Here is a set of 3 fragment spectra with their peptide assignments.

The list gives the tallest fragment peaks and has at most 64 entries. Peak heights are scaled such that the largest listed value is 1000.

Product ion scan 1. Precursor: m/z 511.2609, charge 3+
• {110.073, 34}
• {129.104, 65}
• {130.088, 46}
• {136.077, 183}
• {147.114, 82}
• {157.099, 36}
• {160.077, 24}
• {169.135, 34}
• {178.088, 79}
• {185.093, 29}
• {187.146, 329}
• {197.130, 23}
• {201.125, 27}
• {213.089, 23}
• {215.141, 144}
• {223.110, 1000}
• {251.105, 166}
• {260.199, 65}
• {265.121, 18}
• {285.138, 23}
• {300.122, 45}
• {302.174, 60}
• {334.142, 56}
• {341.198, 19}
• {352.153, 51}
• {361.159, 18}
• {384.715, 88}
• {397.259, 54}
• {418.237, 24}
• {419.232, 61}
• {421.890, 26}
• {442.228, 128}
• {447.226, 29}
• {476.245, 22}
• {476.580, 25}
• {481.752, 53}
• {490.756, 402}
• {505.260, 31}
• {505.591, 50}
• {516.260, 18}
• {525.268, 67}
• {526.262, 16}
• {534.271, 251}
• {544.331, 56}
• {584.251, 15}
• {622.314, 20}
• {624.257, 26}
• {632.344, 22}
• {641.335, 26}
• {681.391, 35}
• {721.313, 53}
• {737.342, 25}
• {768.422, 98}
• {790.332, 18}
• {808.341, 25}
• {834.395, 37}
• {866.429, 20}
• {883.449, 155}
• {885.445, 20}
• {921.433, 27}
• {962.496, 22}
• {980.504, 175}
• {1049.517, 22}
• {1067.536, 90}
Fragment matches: 147.114 [y1 +K] | 260.199 [y2 +I] | 397.259 [y3 +H] | 544.331 [y4 +F] | 681.391 [y5 +H] | 341.198 [y5 2+] | 768.422 [y6 +S] | 384.715 [y6 2+] | 883.449 [y7 +N(+0.98)] | 442.228 [y7 2+] | 980.504 [y8 +P] | 490.756 [y8 2+] | 1067.536 [y9 +S] | 534.271 [y9 2+] | 641.335 [y11 2+ +TI] | 251.105 [b2 +SY] | 352.153 [b3 +T] | 129.104 [y1-H2O] | 130.088 [y1-NH3] | 866.429 [y7-NH3] | 962.496 [y8-H2O] | 481.752 [y8-H2O 2+] | 1049.517 [y9-H2O] | 525.268 [y9-H2O 2+] | 334.142 [b3-H2O] | 447.226 [b4-H2O] | 223.110 [a2] | 505.260 [precursor-H2O 3+] | 505.591 [precursor-NH3 3+] | 157.099 [internal SP-CO] | 185.093 [internal SP] | 187.146 [internal TI-CO] | 197.130 [internal TI-H2O] | 201.125 [internal IS] | 213.089 [internal PN(+0.98)] | 215.141 [internal TI] | 265.121 [internal YT] | 285.138 [internal HF] | 300.122 [internal SPN(+0.98)] | 302.174 [internal TIS] | 584.251 [internal PN(+0.98)SHF] | 721.313 [internal PN(+0.98)SHFH] | 110.073 [immonium H] | 136.077 [immonium Y]
Proposed peptide: SYTISPN(+0.98)SHFHIK (prob. 0.99)
Chemical formula: C70H102N18O21 | Calculated monoisotopic mass: 1530.7467 Da | Explained intensity: 89% | Species: Homo sapiens

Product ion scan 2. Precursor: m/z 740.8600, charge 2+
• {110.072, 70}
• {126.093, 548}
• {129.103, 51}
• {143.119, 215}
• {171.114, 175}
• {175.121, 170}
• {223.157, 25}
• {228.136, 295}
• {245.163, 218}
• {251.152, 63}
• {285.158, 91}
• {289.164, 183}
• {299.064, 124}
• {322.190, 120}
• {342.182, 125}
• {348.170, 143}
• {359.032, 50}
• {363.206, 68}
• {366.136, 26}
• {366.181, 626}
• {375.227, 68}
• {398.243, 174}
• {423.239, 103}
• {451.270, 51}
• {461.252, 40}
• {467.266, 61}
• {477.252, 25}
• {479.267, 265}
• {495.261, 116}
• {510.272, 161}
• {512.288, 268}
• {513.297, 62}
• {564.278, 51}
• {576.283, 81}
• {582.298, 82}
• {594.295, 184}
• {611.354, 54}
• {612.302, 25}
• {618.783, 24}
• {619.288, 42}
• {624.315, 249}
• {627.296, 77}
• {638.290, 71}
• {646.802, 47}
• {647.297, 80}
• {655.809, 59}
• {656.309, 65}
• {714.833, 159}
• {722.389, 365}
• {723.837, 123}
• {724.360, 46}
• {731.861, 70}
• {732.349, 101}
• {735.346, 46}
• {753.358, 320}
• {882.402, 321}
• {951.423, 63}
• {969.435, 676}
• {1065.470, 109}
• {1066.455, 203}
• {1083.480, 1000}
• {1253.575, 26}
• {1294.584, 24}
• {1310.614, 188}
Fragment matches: 175.121 [y1 +R] | 322.190 [y2 +F] | 423.239 [y3 +T] | 510.272 [y4 +S] | 624.315 [y5 +N] | 753.358 [y6 +E] | 882.402 [y7 +E] | 969.435 [y8 +S] | 1083.480 [y9 +N] | 627.296 [y10 2+ +K(+42.01)] | 1310.614 [y11 +G] | 655.809 [y11 2+] | 171.114 [b2 +GL] | 228.136 [b3 +G] | 398.243 [b4 +K(+42.01)] | 512.288 [b5 +N] | 735.346 [y6-H2O] | 951.423 [y8-H2O] | 1065.470 [y9-H2O] | 1066.455 [y9-NH3] | 618.783 [y10-NH3 2+] | 646.802 [y11-H2O 2+] | 647.297 [y11-NH3 2+] | 495.261 [b5-NH3] | 582.298 [b6-NH3] | 143.119 [a2] | 731.861 [precursor-H2O 2+] | 732.349 [precursor-NH3 2+] | 285.158 [internal K(+42.01)N] | 342.182 [internal GK(+42.01)N] | 126.093 [immonium K(ac)-NH3] | 656.309 [y11 2+ isotope]
Proposed peptide: GLGK(+42.01)NSEENSTFR (prob. 0.99)
Chemical formula: C61H97N19O24 | Calculated monoisotopic mass: 1479.6954 Da | Explained intensity: 65% | Species: Homo sapiens

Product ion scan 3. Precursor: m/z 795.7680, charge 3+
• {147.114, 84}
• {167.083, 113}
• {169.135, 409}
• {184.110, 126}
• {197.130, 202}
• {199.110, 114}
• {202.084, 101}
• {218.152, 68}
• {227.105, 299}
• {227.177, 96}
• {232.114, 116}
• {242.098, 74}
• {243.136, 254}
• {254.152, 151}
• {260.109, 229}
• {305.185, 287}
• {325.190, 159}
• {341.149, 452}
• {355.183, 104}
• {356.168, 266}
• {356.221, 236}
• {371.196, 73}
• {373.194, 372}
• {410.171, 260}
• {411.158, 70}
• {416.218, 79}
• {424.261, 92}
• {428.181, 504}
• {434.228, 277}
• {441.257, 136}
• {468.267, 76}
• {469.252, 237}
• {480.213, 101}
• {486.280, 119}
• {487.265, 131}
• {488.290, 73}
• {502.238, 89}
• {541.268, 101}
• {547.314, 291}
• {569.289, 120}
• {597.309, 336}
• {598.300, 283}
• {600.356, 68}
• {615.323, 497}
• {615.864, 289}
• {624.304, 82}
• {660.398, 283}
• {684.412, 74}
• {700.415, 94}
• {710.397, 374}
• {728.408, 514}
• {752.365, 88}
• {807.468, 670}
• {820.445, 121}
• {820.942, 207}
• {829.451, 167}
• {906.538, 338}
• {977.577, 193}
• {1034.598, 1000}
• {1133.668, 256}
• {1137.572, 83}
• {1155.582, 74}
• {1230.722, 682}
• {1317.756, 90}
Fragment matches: 147.114 [y1 +K] | 218.152 [y2 +A] | 305.185 [y3 +S] | 434.228 [y4 +E] | 547.314 [y5 +L] | 660.398 [y6 +L] | 807.468 [y7 +F] | 906.538 [y8 +V] | 977.577 [y9 +A] | 1034.598 [y10 +G] | 1133.668 [y11 +V] | 1230.722 [y12 +P] | 615.864 [y12 2+] | 1317.756 [y13 +S] | 829.451 [y16 2+ +PEN] | 260.109 [b2 +QM] | 373.194 [b3 +L] | 486.280 [b4 +L] | 615.323 [b5 +E] | 728.408 [b6 +I] | 1155.582 [b10] | 416.218 [y4-H2O] | 820.445 [y16-H2O 2+] | 820.942 [y16-NH3 2+] | 242.098 [b2-H2O] | 355.183 [b3-H2O] | 356.168 [b3-NH3] | 468.267 [b4-H2O] | 469.252 [b4-NH3] | 597.309 [b5-H2O] | 598.300 [b5-NH3] | 710.397 [b6-H2O] | 1137.572 [b10-H2O] | 232.114 [a2] | 700.415 [a6] | 169.135 [internal PV-CO] | 197.130 [internal PV] | 199.110 [internal PE-CO] | 202.084 [internal NS] | 227.105 [internal PE] | 227.177 [internal LL] | 243.136 [internal LE] | 254.152 [internal PVG] | 325.190 [internal PVGA] | 341.149 [internal PEN] | 356.221 [internal LLE] | 424.261 [internal PVGAV] | 428.181 [internal PENS] | 487.265 [internal MLLE] | 624.304 [internal PENSPV]
Proposed peptide: QMLLEIPENSPVGAVFLLESAK (prob. 0.99)
Chemical formula: C108H177N25O33S | Calculated monoisotopic mass: 2384.2661 Da | Explained intensity: 89% | Species: Homo sapiens

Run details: Organism: Homo sapiens. Cleavage enzyme: trypsin. Fragmentation by HCD.